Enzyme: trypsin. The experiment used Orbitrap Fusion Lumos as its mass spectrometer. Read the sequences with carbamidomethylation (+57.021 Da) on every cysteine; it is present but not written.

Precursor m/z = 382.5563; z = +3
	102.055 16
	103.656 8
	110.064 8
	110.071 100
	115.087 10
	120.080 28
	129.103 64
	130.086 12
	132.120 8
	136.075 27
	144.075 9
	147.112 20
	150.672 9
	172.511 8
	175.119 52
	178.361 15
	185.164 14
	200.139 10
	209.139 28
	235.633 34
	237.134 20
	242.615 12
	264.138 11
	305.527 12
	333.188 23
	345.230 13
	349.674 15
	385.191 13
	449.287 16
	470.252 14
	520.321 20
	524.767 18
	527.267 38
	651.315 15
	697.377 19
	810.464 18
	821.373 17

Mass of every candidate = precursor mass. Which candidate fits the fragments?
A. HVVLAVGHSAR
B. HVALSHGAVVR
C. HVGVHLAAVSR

The answer is A.

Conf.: 0.99
Peak labels:
- 110.071: immonium H
- 175.119: y1
- 527.267: y5
- 209.139: a2
- 333.188: y3
- 520.321: b5
- 237.134: b2
- 697.377: y7
- 810.464: y8
- 449.287: b4
- 470.252: y4
- 264.138: y5²⁺
- 110.064: b2-H2O²⁺